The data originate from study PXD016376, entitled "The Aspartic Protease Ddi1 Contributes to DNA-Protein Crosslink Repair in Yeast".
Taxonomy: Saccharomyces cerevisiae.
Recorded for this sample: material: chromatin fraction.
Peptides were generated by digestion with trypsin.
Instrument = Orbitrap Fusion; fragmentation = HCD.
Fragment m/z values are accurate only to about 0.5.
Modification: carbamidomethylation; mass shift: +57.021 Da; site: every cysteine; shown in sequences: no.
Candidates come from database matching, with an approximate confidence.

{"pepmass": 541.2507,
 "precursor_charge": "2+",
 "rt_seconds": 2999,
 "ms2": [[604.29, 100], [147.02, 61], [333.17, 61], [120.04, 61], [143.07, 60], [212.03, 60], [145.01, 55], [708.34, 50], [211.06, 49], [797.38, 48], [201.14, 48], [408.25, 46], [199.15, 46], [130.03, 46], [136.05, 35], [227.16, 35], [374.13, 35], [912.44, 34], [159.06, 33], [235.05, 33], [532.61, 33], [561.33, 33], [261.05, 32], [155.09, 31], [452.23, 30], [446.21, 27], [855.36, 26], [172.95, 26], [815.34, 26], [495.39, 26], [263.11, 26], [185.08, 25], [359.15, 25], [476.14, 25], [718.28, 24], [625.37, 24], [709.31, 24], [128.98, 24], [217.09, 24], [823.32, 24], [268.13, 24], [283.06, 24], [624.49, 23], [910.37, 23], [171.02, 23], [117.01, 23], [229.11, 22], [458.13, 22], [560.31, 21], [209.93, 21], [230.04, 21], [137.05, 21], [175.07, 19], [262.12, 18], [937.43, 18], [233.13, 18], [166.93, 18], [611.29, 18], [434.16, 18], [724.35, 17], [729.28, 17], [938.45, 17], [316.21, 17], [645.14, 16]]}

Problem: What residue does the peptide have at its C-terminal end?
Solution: That is lysine (K).

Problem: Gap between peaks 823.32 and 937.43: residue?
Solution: The gap is 114.11, which matches asparagine (N), residue mass 114.04.

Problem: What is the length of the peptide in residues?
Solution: It contains 9 residues.

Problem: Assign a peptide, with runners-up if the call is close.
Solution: SGNDFDLWK
Confidence: 0.99

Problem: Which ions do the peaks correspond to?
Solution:
117.01  a2
120.04  imm F
128.98  y1-H2O
145.01  b2
147.02  y1
159.06  imm W
333.17  y2
374.13  b4
446.21  y3
532.61  p-H2O++
561.33  y4
708.34  y5
709.31  y5 iso1
823.32  y6
937.43  y7